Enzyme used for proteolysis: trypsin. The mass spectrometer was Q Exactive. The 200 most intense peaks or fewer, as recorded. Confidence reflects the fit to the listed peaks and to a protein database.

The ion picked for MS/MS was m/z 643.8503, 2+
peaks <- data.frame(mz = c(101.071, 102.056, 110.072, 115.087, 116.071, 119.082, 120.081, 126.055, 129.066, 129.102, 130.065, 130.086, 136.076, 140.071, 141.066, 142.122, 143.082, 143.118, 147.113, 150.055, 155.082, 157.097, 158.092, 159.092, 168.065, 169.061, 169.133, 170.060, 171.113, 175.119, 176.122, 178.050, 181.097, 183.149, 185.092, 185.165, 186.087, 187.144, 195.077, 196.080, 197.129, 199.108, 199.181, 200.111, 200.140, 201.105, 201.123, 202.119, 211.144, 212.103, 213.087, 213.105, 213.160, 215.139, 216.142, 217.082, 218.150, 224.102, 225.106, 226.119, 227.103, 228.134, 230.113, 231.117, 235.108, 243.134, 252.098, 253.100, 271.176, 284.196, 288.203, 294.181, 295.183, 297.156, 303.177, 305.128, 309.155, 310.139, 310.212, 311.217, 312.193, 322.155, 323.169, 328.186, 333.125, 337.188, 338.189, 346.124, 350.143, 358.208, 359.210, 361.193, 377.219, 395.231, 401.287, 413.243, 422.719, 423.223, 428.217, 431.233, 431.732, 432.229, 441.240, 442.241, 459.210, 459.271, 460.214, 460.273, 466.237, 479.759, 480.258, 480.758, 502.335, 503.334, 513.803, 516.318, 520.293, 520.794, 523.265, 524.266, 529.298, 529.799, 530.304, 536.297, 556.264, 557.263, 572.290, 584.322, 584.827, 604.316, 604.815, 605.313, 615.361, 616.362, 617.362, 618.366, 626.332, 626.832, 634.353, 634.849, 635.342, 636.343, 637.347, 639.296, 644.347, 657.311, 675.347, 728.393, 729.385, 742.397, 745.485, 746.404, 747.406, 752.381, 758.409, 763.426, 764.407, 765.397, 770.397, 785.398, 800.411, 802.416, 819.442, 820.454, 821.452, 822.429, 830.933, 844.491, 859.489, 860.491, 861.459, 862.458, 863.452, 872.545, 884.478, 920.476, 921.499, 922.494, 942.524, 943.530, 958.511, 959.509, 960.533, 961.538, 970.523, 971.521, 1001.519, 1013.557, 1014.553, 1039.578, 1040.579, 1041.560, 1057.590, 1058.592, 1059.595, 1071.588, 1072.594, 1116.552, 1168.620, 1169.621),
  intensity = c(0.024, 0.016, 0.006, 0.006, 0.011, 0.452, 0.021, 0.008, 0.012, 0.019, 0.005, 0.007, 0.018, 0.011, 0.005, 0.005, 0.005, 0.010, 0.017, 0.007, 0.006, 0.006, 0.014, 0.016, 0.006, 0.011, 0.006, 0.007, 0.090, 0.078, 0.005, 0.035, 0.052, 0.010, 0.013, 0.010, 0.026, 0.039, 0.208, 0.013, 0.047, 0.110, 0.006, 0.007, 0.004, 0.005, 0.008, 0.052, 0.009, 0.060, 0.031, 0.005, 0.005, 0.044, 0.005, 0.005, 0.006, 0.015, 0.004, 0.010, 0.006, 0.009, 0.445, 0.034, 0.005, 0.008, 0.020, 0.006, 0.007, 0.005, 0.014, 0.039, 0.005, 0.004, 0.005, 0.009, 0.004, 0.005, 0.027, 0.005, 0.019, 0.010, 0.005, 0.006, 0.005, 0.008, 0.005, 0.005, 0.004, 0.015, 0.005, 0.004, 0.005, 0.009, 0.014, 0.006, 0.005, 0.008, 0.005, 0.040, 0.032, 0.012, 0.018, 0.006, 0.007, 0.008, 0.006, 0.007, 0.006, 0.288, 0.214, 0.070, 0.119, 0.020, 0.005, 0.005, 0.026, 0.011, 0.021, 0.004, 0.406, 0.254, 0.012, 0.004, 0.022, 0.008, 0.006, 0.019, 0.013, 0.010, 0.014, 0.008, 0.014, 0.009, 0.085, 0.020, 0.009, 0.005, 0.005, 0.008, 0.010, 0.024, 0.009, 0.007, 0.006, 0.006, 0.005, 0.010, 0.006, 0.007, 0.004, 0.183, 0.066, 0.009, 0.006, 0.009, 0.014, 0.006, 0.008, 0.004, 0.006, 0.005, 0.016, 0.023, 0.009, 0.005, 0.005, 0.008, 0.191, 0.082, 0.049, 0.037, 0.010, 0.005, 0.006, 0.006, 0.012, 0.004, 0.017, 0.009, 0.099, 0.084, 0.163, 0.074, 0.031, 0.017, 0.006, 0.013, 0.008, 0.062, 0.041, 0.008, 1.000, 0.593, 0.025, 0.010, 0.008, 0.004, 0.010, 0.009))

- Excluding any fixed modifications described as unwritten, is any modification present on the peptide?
  No modifications to list.

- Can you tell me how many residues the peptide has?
  It contains 11 residues.

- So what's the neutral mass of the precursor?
  It comes to 1285.686 Da, via (m/z − 1.00728) × 2.

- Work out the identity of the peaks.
  101.071,Imm-Q
102.056,Imm-E
158.092,y(1)-NH3
171.113,int(PT-CO)
175.119,y(1)
176.122,y(1)+i
181.097,int(PT-H2O)
187.144,int(TI-CO)
197.129,int(TI-H2O)
199.108,int(PT)
200.111,int(PT)+i
202.119,a(2)
212.103,b(2)-H2O
213.087,b(2)-NH3
213.105,b(2)-H2O+i
215.139,int(TI)
216.142,int(TI)+i
217.082,int(DT)
226.119,int(QP)
230.113,b(2)
231.117,b(2)+i
243.134,int(IE)
271.176,y(2)-NH3
288.203,y(2)
294.181,int(PTI-H2O)
295.183,int(PTI-H2O)+i
309.155,b(3)-H2O
310.139,b(3)-NH3
312.193,int(PTI)
346.124,int(EDT)
401.287,y(3)
428.217,b(4)
459.210,int(TIED)
502.335,y(4)
503.334,y(4)+i
520.293,y(9)-H2O²⁺
520.794,y(9)-H2O²⁺+i
529.298,y(9)²⁺
529.799,y(9)²⁺+i
530.304,y(9)²⁺+2i
556.264,int(PTIED)
557.263,int(PTIED)+i
584.322,y(10)-H2O²⁺
584.827,y(10)-H2O²⁺+i
617.362,y(5)
618.366,y(5)+i
634.849,prec-H2O²⁺
635.342,prec-NH3²⁺
657.311,int(PTIEDT)
728.393,y(6)-H2O
729.385,y(6)-NH3
746.404,y(6)
747.406,y(6)+i
859.489,y(7)
860.491,y(7)+i
942.524,y(8)-H2O
943.530,y(8)-H2O+i
960.533,y(8)
961.538,y(8)+i
1039.578,y(9)-H2O
1040.579,y(9)-H2O+i
1057.590,y(9)
1058.592,y(9)+i
1059.595,y(9)+2i
1168.620,y(10)-NH3
1169.621,y(10)-NH3+i

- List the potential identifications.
  #1 TQPTIEDTLLR [confident]

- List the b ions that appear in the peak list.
  b2 and b4.

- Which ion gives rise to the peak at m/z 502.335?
  m/z 502.335 is y(4): the last 4 residues (TLLR), charge 1+.